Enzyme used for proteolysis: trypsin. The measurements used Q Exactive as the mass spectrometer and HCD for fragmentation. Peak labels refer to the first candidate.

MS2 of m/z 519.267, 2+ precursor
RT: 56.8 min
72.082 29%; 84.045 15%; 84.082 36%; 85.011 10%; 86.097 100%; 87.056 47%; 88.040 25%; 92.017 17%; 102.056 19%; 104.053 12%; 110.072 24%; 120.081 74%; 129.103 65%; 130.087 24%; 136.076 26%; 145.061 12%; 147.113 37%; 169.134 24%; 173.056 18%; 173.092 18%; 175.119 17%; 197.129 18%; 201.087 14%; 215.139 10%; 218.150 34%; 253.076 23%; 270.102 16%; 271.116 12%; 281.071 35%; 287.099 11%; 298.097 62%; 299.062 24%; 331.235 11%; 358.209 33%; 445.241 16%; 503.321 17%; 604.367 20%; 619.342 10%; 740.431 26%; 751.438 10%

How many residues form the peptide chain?
10 residues long.

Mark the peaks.
147.11 y1+; 218.15 y2+; 331.24 y3+; 503.32 y5+; 604.37 y6+; 751.44 y7+; 173.06 b2+; 287.10 b3+; 129.10 y1-H2O+; 130.09 y1-NH3+; 88.04 a1+; 145.06 a2+; 84.08 imm. K-NH3; 86.10 imm. L/I; 87.06 imm. N; 120.08 imm. F

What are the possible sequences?
DGNFTTAIAK (confidence 99%)

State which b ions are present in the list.
b2 and b3.

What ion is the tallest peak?
Identity of m/z 86.097: imm. L/I - the immonium ion of leucine or isoleucine.

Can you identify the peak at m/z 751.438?
The ion y7+ accounts for m/z 751.438: the last 7 residues (FTTAIAK), charge 1+.